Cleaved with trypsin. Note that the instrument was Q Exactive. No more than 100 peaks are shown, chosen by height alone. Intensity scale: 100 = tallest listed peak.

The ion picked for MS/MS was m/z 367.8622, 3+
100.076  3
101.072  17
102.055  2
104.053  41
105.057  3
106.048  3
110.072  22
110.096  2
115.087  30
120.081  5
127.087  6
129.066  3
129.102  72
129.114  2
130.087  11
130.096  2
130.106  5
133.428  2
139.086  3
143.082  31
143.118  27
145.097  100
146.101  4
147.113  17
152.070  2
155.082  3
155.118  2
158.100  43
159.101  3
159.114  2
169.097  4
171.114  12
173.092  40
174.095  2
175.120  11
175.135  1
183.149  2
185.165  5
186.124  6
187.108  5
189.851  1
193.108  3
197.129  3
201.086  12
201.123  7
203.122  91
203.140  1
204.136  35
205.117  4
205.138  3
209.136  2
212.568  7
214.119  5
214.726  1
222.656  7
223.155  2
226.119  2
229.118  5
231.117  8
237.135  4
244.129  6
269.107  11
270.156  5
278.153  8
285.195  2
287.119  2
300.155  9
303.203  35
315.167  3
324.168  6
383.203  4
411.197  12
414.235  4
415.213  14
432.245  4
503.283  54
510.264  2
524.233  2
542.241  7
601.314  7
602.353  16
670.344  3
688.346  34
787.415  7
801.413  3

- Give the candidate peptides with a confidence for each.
  TAAAVSSVHMK
Certainty: 0.99

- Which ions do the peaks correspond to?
  a2 at 145.097, y1-H2O at 129.102, Imm-M at 104.053, b2 at 173.092, y6 at 688.346, Imm-H at 110.072, y1 at 147.113, y3 at 415.213, SSVH internal at 411.197, y1-NH3 at 130.087, y2 at 278.153, y5 at 601.314, y7 at 787.415, b3 at 244.129, SVH internal at 324.168, AAA internal at 214.119, a2+i at 146.101, b5 at 414.235, b4 at 315.167, Imm-M+i at 105.057, b2-H2O at 155.082, b3-H2O at 226.119, b2+i at 174.095

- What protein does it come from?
  Cyclic pyranopterin monophosphate synthase (moaC, O05520), residues 27 to 37.

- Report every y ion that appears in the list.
  y1, y2, y3, y5, y6 and y7.